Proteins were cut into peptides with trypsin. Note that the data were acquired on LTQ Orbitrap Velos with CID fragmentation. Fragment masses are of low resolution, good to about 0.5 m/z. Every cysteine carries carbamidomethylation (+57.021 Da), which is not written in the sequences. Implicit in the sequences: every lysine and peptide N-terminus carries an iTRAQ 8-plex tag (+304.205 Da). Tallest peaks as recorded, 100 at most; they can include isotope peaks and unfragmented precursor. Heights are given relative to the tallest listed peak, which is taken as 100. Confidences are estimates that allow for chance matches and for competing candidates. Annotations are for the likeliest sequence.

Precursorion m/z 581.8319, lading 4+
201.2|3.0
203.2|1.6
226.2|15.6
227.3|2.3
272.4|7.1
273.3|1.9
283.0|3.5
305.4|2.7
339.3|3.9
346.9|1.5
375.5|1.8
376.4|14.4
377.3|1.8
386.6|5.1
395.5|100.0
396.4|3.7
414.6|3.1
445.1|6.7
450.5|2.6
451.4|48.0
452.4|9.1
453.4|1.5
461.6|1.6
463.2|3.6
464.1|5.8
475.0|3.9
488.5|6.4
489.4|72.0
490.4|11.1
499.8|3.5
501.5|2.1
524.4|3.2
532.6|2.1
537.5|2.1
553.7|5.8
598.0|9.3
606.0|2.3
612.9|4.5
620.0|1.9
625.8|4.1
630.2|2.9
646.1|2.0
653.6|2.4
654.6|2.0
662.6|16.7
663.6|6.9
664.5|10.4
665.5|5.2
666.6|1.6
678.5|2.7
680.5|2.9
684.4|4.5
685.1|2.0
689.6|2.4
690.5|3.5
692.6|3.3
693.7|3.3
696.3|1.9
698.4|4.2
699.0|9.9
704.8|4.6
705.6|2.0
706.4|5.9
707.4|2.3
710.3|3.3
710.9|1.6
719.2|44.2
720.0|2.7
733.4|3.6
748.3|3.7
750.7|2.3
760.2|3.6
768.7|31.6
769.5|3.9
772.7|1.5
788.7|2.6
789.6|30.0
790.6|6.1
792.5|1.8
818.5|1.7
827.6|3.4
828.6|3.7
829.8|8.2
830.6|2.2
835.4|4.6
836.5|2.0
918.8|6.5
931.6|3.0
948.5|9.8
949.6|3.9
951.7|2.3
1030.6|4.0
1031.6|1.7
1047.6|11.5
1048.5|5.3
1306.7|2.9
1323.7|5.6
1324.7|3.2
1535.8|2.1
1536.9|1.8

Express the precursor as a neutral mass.
2323.298 Da = 4 × (m/z − 1.00728).

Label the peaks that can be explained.
y1 +K at 451.4 | y1 2+ at 226.2 | y3 +QI at 692.6 | y4 +P at 789.6 | y4 2+ at 395.5 | y12 2+ at 918.8 | b1 +A at 376.4 | b2 +L at 489.4 | b4 +PF at 733.4 | b5 +W[Dioxidation] at 951.7 | b7 2+ +NE at 598.0 | b8 +E at 1323.7 | b8 2+ at 662.6 | b9 2+ +I at 719.2 | b10 +V at 1535.8 | b10 2+ at 768.7 | b6-H2O at 1047.6 | b1 isotope at 377.3 | y1 isotope at 452.4 | b2 isotope at 490.4 | y4 isotope at 790.6 | b8 isotope at 1324.7 | b10 isotope at 1536.9

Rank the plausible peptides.
ALPFW[Dioxidation]NEEIVPQIK
Confidence: fairly confident
Alternative assignments: none in contention

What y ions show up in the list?
y1, y3, y4 and y12.

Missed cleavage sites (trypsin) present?
Missed cleavages: none.

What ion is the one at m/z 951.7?
At m/z 951.7 the ion is b5, which denotes the first 5 residues (ALPFW), charge 1+.